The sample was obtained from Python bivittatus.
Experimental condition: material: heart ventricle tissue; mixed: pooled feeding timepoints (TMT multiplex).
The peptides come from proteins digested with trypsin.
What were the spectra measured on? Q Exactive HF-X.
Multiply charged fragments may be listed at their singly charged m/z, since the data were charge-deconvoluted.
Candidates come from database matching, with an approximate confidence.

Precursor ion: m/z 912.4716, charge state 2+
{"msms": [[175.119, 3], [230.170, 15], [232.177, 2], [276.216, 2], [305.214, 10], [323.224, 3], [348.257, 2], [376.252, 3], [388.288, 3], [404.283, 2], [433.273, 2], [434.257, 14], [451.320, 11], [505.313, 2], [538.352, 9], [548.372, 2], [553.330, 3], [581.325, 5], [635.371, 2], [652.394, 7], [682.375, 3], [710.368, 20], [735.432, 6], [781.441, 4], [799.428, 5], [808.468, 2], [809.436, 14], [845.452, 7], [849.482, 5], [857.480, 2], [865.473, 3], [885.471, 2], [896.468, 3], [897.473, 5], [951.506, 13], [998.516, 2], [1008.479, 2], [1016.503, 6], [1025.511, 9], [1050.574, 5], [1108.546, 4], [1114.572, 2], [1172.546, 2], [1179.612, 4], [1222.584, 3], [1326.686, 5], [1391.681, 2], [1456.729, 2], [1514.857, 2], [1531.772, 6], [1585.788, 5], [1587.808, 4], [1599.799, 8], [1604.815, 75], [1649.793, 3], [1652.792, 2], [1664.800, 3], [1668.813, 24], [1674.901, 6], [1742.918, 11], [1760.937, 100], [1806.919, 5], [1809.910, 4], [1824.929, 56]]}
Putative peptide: (tmtpro)-EFEVSQ(deam)M(ox)NSK(tmtpro)
Chance of being right: 0.99
Mods: a TMTpro tag on the N-terminus, deamidation on Q6, oxidation on M7 and a TMTpro tag on K10
Formula: C66[13C]14H128N14[15N]4O27S
Theoretical neutral mass: 1822.9268 Da
Share of listed intensity explained: 29%
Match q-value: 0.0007
Protein: Myosin heavy chain, cardiac muscle isoform isoform X3 (LOC103050634, A0A9F2QWV4)
Position in protein: 1174-1183
Species: Python bivittatus
Observed mass: 1822.929 Da
Stretches of unproven order: none
Fragment ions:
mz,ion
451.32,y1 +K(tmtpro)
538.35,y2 +S
652.39,y3 +N
799.43,y4 +M(ox)
1114.57,y7 +VSQ(deam)
434.26,b1 +(tmtpro)-E
581.33,b2 +F
710.37,b3 +E
809.44,b4 +V
896.47,b5 +S
1025.51,b6 +Q(deam)
1172.55,b7 +M(ox)
635.37,y3-NH3
735.43,y4-CH4SO
951.51,y6-CH4SO
1050.57,y7-CH4SO
1179.61,y8-CH4SO
1326.69,y9-CH4SO
1008.48,b6-NH3
1108.55,b7-CH4SO
1222.58,b8-CH4SO
553.33,a2
682.38,a3
781.44,a4
305.21,whole tag